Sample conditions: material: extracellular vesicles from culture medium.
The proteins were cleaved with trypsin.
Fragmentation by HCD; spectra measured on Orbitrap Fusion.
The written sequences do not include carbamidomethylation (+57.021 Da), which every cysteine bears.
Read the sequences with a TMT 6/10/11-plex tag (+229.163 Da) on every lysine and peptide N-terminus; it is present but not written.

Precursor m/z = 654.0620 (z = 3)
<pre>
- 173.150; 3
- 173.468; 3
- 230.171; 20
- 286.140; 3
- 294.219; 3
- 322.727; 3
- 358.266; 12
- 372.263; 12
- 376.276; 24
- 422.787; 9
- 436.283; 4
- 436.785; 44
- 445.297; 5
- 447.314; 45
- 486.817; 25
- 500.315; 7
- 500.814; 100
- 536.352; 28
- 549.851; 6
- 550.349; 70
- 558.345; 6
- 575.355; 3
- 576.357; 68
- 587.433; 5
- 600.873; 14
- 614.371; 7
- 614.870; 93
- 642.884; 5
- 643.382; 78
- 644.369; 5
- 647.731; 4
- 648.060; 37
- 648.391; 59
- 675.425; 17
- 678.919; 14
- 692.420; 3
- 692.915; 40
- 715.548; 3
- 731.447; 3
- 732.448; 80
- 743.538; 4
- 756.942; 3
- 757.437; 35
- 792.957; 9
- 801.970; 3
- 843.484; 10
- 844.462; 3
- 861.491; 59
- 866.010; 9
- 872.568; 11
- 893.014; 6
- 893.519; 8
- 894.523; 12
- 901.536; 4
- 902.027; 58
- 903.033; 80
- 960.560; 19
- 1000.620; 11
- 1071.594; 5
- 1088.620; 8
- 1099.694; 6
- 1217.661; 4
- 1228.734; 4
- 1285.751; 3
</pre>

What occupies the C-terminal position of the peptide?
Lysine (K).

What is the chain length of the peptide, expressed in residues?
12 residues.

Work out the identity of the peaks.
230.17 is tag ion | 286.14 is int. GVE | 294.22 is b1 2+ | 322.73 is b2 2+ | 358.27 is y1-H2O | 372.26 is b3 2+ | 376.28 is y1 | 436.79 is b4 2+ | 447.31 is y2 | 500.81 is b5 2+ | 550.35 is b6 2+ | 558.35 is y3-H2O | 576.36 is y3 | 587.43 is b1 | 614.87 is b7 2+ | 643.38 is b8 2+ | 648.06 is prec-H2O 3+ | 648.39 is prec-NH3 3+ | 675.43 is y4 | 692.92 is b9 2+ | 732.45 is y5 | 757.44 is b10 2+ | 792.96 is b11 2+ | 843.48 is y6-H2O | 844.46 is y6-NH3 | 861.49 is y6 | 872.57 is b4 | 960.56 is y7 | 1000.62 is b5 | 1071.59 is y8-NH3 | 1088.62 is y8 | 1099.69 is b6 | 1217.66 is y9 | 1228.73 is b7 | 1285.75 is b8

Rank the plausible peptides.
KGVEQVEGVEAK (0.99)

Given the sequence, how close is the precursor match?
A theoretical m/z of 654.0609 puts the error at +1.7 ppm.

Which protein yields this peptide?
NAD(P)H dehydrogenase (quinone) (CHLRE_10g456100v5, Q19VH5), residues 24 to 35 (not unique: other genes encoding it, 1).

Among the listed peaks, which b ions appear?
b1, b2, b3, b4, b5, b6, b7, b8, b9, b10 and b11.